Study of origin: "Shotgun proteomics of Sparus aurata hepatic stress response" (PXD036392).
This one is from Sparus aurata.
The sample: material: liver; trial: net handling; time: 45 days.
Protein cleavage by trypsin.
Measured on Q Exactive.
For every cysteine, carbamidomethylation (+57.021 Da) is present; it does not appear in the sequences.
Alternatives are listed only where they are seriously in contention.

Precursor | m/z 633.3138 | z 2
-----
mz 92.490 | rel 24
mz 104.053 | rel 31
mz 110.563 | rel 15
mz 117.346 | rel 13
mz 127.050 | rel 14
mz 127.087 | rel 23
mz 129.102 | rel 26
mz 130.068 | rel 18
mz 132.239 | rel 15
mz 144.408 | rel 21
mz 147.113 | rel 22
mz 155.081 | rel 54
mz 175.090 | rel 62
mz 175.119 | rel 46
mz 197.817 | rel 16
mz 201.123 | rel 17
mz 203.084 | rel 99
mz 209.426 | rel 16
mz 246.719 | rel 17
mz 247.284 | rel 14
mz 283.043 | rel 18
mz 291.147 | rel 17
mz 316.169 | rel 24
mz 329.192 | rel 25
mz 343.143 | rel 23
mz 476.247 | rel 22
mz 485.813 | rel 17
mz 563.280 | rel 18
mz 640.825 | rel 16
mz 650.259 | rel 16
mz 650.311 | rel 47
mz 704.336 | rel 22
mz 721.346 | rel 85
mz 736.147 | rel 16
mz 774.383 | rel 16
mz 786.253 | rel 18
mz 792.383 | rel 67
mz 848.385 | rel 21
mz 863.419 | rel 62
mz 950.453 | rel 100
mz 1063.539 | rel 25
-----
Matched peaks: 175.119 y1 | 476.247 y4 | 563.280 y5 | 650.311 y6 | 721.346 y7 | 792.383 y8 | 863.419 y9 | 950.453 y10 | 1063.539 y11 | 203.084 b2 | 316.169 b3 | 175.090 a2 | 201.123 int LS | 104.053 imm(M)
Peptide: MALSAAASSTAER (99%)
Elemental formula: C50H88N16O20S | Cleavages seen: 9 of 12 | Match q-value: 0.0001 | Protein: Ribosome binding protein 1b (LOC115581698, A0A671V3Q8) | Protein positions: 608-620 | Taxon: Sparus aurata | Observed mass: 1264.613 Da